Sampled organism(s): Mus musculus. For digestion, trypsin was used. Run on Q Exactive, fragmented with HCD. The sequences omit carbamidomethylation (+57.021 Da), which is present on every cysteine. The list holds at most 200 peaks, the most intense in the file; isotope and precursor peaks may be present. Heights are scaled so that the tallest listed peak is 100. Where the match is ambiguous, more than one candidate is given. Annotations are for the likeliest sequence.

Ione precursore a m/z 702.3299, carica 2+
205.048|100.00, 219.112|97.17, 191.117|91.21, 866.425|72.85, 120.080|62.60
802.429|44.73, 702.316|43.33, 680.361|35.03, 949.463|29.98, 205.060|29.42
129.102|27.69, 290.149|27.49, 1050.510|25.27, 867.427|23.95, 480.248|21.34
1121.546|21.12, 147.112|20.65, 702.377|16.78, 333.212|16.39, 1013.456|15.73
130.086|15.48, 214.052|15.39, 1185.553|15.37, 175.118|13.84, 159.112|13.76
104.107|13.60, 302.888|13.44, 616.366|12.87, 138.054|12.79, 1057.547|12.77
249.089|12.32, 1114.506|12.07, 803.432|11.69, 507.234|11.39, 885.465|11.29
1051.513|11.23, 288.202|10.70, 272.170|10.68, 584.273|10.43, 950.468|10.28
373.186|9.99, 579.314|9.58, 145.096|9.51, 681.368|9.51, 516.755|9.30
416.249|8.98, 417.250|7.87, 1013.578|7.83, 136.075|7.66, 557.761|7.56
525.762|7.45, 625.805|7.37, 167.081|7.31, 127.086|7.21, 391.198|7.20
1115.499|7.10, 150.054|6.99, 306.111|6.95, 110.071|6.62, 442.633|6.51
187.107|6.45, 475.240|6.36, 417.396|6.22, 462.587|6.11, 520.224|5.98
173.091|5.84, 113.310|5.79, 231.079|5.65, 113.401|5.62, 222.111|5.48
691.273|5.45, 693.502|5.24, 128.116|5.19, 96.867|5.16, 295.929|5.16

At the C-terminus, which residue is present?
Residue: lysine (K).

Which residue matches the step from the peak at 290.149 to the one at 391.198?
Observed difference: 101.049. Matching residue: threonine (T). Residue mass: 101.048.

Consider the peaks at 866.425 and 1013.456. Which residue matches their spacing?
Spacing 147.031 -> methionine (M) with oxidation, residue mass 147.035.

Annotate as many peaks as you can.
120.080 is F immonium | 129.102 is y1-H2O | 130.086 is y1-NH3 | 145.096 is AT-CO internal | 147.112 is y1 | 159.112 is SV-CO internal | 173.091 is AT internal | 187.107 is SV internal | 191.117 is a2 | 219.112 is b2 | 231.079 is TM[+15.9949]-H2O internal | 249.089 is TM[+15.9949] internal | 290.149 is b3 | 306.111 is TM[+15.9949]G internal | 333.212 is y3 | 373.186 is b4-H2O | 391.198 is b4 | 416.249 is y4-CH4SO | 480.248 is y4 | 507.234 is y9²⁺ | 520.224 is b5-H2O | 525.762 is y10-CH4SO²⁺ | 557.761 is y10²⁺ | 579.314 is y5 | 584.273 is y11-H2O²⁺ | 616.366 is y6-CH4SO | 680.361 is y6 | 681.368 is y6+i | 802.429 is y8-CH4SO | 803.432 is y8-CH4SO+i | 866.425 is y8 | 867.427 is y8+i | 949.463 is y9-CH4SO | 950.468 is y9-CH4SO+i | 1013.456 is y9 | 1050.510 is y10-CH4SO | 1051.513 is y10-CH4SO+i | 1114.506 is y10 | 1121.546 is y11-CH4SO | 1185.553 is y11

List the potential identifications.
AFATM[+15.9949]GETVM[+15.9949]SVK, probability 0.99